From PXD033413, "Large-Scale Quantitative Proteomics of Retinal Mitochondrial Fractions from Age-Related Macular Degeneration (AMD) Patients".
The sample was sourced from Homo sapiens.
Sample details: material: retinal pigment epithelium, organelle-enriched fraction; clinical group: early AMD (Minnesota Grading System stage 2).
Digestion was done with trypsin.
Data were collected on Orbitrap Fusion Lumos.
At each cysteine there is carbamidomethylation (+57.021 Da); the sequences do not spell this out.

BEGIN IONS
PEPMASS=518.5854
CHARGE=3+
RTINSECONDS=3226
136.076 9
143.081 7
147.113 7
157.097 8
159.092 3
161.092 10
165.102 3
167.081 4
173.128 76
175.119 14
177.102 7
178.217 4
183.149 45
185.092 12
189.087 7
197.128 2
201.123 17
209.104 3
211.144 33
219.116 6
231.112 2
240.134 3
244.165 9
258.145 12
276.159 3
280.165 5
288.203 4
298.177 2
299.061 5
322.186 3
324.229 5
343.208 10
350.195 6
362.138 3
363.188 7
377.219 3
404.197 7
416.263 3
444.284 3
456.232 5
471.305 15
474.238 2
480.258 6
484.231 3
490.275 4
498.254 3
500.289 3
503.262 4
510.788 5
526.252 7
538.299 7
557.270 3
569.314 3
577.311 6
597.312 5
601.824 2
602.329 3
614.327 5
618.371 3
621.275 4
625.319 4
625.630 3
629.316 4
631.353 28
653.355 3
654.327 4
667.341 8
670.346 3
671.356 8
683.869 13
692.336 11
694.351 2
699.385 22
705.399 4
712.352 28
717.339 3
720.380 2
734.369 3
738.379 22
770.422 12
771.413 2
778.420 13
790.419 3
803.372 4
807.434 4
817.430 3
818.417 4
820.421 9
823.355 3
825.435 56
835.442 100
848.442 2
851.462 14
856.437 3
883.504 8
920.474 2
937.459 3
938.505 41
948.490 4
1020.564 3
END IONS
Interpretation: KMVDM[+15.9949]LQDSFPAR [0.85]
Chemical formula: C66H108N18O21S2; Backbone bonds with an ion: 7 of 12; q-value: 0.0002; From protein: Retinaldehyde-binding protein 1 (RLBP1, P12271); Protein positions: 222-234; Taxon: Homo sapiens; Neutral mass: 1552.734 Da
Assignments:
ion	m/z
y1	175.119
y3	343.208
y4	490.275
y5	577.311
y6	692.336
b4	474.238
b5	621.275
y7-NH3	803.372
b4-H2O	456.232
b6-NH3	717.339